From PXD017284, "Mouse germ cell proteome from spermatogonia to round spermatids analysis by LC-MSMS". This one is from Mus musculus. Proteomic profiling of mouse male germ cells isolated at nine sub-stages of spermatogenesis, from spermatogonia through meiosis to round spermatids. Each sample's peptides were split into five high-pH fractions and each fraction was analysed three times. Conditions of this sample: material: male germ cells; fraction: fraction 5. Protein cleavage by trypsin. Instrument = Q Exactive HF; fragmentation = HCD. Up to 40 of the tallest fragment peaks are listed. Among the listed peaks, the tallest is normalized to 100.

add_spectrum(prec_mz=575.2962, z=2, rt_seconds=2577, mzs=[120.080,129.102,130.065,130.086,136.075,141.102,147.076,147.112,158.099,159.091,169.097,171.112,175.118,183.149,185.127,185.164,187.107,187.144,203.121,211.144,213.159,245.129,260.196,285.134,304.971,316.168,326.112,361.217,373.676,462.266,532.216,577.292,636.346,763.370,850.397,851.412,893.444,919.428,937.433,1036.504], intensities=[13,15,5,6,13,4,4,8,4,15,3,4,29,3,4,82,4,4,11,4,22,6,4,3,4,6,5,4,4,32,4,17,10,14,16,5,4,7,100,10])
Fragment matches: 175.118 y1, 361.217 y3, 462.266 y4, 577.292 y5, 763.370 y6, 850.397 y7, 937.433 y8, 1036.504 y9, 213.159 b2, 373.676 y6-17^2+, 919.428 y8-18, 185.164 a2, 169.097 internal VS-18, 187.107 internal VS, 159.091 imm. W
Best candidate: LVSSWDTSVR
Match confidence: 0.99
Modifications: none | Theoretical neutral mass: 1148.5826 Da | Mass error: -4.1 ppm | Intensity explained: 70% | Bonds covered: 8 of 9 | Observed mass: 1148.578 Da | Specificity: one end was not made by the enzyme | Order taken from the database: S8-V9